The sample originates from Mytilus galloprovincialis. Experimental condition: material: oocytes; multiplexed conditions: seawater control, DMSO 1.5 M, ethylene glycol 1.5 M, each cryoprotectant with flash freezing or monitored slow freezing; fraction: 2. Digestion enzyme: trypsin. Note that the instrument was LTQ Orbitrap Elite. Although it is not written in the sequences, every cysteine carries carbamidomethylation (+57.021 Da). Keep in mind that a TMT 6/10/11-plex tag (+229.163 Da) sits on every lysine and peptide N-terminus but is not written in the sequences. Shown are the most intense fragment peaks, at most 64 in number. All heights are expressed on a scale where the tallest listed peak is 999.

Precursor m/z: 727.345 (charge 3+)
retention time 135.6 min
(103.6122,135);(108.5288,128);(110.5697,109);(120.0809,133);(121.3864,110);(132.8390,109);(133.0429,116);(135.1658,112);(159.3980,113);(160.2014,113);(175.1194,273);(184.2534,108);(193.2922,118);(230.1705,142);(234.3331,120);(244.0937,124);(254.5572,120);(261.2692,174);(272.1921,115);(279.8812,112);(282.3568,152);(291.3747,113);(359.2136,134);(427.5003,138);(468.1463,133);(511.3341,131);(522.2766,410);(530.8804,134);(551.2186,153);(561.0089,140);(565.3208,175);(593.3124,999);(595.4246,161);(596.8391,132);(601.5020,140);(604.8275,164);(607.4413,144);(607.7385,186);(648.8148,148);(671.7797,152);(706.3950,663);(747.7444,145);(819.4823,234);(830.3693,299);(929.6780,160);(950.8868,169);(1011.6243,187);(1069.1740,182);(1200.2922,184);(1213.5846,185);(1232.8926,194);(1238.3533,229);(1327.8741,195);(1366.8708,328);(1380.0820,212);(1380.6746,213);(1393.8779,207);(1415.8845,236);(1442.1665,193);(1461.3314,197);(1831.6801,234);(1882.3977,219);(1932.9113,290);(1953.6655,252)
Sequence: EYAILQDQCFEYTDR 0.99
Modifications: only the fixed ones | Chemical formula: C93[13C]4H143N22[15N]O32S | Theoretical neutral mass: 2179.0095 Da | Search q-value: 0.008 | Residues whose order the peaks leave open: Q6-C9, F10-D14
What each peak is:
  175.1194 y1+
  830.3693 y6+
  359.2136 b1+
  522.2766 b2+
  593.3124 b3+
  706.3950 b4+
  819.4823 b5+
  551.2186 y8-NH3++
  565.3208 a3+
  120.0809 imm(F)
  133.0429 imm(C(cam))
  230.1705 cleaved tag